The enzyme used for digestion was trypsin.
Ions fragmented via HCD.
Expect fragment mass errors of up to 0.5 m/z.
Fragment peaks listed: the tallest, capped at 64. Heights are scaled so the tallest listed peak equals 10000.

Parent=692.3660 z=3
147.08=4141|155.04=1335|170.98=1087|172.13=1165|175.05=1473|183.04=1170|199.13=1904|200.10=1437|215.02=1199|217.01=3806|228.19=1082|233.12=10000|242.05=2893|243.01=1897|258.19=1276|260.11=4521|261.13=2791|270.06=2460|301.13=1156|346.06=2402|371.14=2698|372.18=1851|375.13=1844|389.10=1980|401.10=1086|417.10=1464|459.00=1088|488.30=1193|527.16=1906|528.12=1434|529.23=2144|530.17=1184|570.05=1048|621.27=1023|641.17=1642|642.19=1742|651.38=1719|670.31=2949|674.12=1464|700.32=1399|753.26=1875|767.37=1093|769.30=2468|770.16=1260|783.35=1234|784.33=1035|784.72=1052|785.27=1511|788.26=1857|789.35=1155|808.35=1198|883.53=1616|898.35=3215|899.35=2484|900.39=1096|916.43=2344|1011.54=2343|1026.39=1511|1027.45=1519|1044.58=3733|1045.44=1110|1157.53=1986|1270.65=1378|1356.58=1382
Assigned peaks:
mz,ion
147.08,y1
260.11,y2
375.13,y3
488.30,y4
651.38,y5
916.43,y7
1044.58,y8
1157.53,y9
1270.65,y10
700.32,y11++
808.35,y13++
389.10,b3
1027.45,y8-NH3
371.14,b3-H2O
529.23,b5-H2O
233.12,a2
788.26,b7-NH3 or y6
1045.44,y8 iso1
Proposed sequence: FLQASEELLQQHYIDLK (very high, 99%)
Mass error: +1.3 ppm